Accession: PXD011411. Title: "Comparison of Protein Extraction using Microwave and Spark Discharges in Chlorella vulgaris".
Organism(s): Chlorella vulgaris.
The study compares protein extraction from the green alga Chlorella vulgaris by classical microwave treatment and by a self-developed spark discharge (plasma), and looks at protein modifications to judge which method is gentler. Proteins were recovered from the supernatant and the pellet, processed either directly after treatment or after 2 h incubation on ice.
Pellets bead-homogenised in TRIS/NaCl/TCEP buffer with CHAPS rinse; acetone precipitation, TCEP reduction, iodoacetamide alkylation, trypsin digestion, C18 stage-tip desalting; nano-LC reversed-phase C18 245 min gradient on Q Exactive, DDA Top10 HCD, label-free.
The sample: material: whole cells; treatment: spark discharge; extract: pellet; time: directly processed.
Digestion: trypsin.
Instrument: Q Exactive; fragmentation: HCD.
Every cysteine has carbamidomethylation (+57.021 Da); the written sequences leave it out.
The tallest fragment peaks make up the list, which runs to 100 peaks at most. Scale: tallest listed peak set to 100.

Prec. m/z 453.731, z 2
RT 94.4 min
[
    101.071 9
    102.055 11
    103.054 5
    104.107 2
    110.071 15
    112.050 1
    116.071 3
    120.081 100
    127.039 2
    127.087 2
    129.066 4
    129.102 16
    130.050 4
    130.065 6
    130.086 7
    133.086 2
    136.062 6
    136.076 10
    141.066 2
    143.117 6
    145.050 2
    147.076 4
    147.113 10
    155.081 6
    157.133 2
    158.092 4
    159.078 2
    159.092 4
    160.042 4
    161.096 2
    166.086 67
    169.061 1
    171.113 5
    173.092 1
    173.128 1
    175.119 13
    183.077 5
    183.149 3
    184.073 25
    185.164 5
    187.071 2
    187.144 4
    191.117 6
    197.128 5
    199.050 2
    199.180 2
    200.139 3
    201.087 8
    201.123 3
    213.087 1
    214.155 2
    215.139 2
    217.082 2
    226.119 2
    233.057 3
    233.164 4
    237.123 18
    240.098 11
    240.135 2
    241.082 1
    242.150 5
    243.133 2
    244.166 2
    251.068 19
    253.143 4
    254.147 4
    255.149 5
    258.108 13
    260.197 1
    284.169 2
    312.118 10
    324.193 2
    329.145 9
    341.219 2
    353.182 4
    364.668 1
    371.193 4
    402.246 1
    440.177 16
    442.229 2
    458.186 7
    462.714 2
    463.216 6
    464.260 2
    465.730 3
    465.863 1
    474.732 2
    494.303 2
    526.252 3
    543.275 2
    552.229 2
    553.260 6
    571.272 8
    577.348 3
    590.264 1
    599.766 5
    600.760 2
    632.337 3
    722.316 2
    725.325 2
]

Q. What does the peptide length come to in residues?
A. The peptide is 8 residues long.

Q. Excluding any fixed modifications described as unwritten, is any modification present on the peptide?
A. No modifications to list.

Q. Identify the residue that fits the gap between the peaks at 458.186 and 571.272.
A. Subtraction gives 113.086, which matches the residue mass of leucine or isoleucine (L/I) (113.084).

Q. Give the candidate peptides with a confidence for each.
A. EAEQLVAF
Posterior probability: 0.98

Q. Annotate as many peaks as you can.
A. immonium Q (101.07), a1 (102.06), immonium F (120.08), int. VA-CO (143.12), y1 (166.09), int. VA (171.11), a2 (173.09), b2-H2O (183.08), b2 (201.09), int. QL-CO (214.16), y2 (237.12), int. EQ-H2O (240.10), int. QL (242.15), int. EQ (258.11), b3-H2O (312.12), int. AEQ (329.15), int. QLV (341.22), int. EQL-H2O (353.18), int. EQL (371.19), b4-H2O (440.18), int. AEQL (442.23), b4 (458.19), a5 (543.28), b5-H2O (553.26), b5 (571.27)

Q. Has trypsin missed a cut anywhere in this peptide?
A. No.